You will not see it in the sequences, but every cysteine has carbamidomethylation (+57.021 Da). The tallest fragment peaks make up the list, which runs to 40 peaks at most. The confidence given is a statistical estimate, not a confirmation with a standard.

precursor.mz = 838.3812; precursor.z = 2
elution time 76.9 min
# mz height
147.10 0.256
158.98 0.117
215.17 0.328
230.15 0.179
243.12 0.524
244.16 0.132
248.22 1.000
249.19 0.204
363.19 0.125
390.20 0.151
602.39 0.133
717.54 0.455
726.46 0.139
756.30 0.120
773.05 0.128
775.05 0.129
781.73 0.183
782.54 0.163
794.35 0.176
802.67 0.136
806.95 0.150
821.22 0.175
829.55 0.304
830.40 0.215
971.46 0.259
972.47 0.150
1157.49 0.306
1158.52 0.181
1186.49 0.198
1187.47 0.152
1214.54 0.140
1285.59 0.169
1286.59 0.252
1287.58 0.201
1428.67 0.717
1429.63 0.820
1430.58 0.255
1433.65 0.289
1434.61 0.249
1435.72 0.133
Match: no confident match

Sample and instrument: Conditions of this sample: material: plasma extracellular vesicles. Proteolysis was carried out with trypsin. MS instrument: Orbitrap Fusion Lumos | fragmentation: HCD. Fragment masses are of low resolution, good to about 0.5 m/z.